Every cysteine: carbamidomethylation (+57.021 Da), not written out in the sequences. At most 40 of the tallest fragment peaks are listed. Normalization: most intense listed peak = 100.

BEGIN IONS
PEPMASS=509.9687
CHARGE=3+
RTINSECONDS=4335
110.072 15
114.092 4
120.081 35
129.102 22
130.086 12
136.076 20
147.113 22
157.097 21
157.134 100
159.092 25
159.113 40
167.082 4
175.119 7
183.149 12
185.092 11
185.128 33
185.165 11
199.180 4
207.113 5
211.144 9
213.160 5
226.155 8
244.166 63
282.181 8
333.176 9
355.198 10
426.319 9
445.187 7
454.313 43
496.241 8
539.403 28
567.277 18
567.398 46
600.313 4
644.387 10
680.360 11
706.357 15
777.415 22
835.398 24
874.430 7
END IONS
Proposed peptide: RLIAIPSPLAYGEK [99%]
Modifications: none
Elemental formula: C71H118N18O19
Calculated monoisotopic mass: 1526.8821 Da
Precursor mass error: +1.4 ppm
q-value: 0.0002
Precursor neutral mass: 1526.884 Da
Marked peaks: {"129.102": "y(1)-H2O", "130.086": "y(1)-NH3", "136.076": "immonium Y", "147.113": "y(1)", "282.181": "internal AIP", "333.176": "y(3)", "426.319": "a(4)", "454.313": "b(4)", "496.241": "y(4)", "539.403": "a(5)", "567.277": "y(5)", "567.398": "b(5)", "680.360": "y(6)", "777.415": "y(7)"}

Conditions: Protease used: trypsin. The measurements were made on Q Exactive.